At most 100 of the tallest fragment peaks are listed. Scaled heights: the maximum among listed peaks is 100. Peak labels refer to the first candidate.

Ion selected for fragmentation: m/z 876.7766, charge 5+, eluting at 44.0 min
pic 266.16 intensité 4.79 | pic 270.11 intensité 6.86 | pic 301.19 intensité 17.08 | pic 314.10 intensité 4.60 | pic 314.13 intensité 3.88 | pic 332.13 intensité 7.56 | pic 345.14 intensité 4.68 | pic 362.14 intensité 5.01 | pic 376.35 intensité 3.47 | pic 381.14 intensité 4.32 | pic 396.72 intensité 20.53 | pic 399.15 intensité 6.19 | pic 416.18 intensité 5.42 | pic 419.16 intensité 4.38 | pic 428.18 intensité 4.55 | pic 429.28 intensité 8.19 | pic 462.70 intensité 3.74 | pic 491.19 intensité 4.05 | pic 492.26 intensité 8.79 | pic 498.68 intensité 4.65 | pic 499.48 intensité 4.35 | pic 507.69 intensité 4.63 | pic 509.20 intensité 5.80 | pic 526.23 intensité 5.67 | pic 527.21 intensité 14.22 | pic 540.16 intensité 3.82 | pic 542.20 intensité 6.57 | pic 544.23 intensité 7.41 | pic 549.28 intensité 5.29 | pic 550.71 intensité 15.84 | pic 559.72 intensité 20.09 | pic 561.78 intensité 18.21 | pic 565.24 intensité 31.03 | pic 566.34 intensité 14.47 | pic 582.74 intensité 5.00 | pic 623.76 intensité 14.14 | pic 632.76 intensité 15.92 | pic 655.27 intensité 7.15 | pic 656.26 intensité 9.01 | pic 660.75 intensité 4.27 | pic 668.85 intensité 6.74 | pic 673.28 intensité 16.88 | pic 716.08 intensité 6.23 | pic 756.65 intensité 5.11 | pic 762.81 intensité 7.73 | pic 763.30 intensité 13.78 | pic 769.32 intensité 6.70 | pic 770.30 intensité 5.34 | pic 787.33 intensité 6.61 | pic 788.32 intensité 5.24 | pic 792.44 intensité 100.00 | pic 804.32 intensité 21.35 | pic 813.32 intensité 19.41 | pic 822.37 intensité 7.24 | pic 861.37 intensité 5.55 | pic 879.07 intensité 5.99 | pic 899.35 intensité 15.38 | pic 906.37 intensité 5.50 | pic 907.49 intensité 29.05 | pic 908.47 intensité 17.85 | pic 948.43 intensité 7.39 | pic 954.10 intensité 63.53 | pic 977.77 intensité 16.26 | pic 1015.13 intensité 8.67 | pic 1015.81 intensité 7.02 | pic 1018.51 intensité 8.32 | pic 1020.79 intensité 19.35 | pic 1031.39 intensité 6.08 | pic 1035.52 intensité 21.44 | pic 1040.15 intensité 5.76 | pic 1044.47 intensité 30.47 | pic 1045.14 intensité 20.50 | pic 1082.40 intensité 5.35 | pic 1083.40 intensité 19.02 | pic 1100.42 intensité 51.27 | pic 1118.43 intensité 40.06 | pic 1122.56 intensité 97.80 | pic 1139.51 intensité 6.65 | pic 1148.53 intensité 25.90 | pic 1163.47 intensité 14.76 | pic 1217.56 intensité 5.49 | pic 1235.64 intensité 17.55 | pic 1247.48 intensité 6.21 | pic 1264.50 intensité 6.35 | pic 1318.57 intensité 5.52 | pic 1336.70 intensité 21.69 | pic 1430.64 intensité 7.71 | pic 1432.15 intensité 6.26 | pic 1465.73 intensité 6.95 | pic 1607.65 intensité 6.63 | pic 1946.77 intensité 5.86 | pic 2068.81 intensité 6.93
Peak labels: int(HK) (266.16); b(3)-NH3 (270.11); y(3) (301.19); int(PES) (314.13); int(MAE) (332.13); y(7) 2+ (396.72); b(4)-NH3 (399.15); b(4) (416.18); int(SMAE) (419.16); y(4) (429.28); int(PEHK) (492.26); b(5)-H2O (526.23); b(5)-NH3 (527.21); b(5) (544.23); int(PEHKG) (549.28); y(10) 2+ (561.78); int(PESNH) (565.24); y(5) (566.34); b(6)-H2O (655.27); b(6)-NH3 (656.26); y(12) 2+ (668.85); b(6) (673.28); b(7)-H2O (769.32); b(7)-NH3 (770.30); b(7) (787.33); y(7) (792.44); b(8)-NH3 (899.35); y(25) 3+ (954.10); y(26) 3+ (977.77); y(9)-NH3 (1018.51); y(27) 3+ (1020.79); b(9) (1031.39); y(9) (1035.52); y(28) 3+ (1044.47); b(10)-H2O (1100.42); b(10) (1118.43); y(10) (1122.56); y(20)-H2O 2+ (1139.51); y(20) 2+ (1148.53); y(11) (1235.64); y(12) (1336.70); y(25) 2+ (1430.64); y(13) (1465.73)
Top hit: QASEQENEDSMAEAPESNHPEDQETMETISQDPEHKGPK [near certain, 99%]
Mods: none
Formula: C176H271N51O76S2
Theoretical neutral mass: 4378.8350 Da
Share of listed intensity explained: 65%
Species: Homo sapiens
Measured neutral mass: 4378.847 Da

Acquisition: This one is from Homo sapiens. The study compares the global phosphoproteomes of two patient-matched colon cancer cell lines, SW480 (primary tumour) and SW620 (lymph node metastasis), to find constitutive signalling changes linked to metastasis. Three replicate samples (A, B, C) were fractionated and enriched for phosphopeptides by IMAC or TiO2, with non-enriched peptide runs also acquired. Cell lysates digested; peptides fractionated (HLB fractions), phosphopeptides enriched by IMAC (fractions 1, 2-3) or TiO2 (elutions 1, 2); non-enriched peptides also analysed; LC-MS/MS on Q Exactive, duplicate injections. Sample conditions: material: cultured colon cancer cells; method: Q Exactive LC-MS/MS. Peptides were generated by digestion with trypsin. Fragmentation by HCD.